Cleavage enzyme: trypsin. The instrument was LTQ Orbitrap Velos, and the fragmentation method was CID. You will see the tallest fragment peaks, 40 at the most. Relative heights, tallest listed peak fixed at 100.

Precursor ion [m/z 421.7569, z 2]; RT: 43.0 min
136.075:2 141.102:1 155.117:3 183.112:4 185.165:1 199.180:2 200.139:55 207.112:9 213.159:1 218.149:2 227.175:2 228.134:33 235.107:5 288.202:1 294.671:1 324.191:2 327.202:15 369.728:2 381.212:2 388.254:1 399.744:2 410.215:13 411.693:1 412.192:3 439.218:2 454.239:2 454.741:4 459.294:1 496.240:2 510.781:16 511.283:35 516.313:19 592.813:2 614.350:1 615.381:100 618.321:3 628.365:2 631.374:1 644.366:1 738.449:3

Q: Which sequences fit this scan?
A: NIVGAGLAK
Posterior probability: 98%
Competing matches: none

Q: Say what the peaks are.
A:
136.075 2 ?
141.102 1 ?
155.117 3 ?
183.112 4 ?
185.165 1 internal IV-CO
199.180 2 ?
200.139 55 a2+
207.112 9 ?
213.159 1 internal IV
218.149 2 y2+
227.175 2 ?
228.134 33 b2+
235.107 5 ?
288.202 1 ?
294.671 1 ?
324.191 2 ?
327.202 15 b3+
369.728 2 ?
381.212 2 ?
388.254 1 y4+
399.744 2 ?
410.215 13 ?
411.693 1 ?
412.192 3 ?
439.218 2 ?
454.239 2 ?
454.741 4 ?
459.294 1 y5+
496.240 2 ?
510.781 16 ?
511.283 35 ?
516.313 19 y6+
592.813 2 ?
614.350 1 ?
615.381 100 y7+
618.321 3 ?
628.365 2 ?
631.374 1 ?
644.366 1 ?
738.449 3 ?

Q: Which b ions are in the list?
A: b2 and b3.

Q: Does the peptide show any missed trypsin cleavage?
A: Zero.

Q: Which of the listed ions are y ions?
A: y2, y4, y5, y6 and y7.

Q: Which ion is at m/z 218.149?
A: The identity of the m/z 218.149 peak is y2+: the last 2 residues (AK), charge 1+.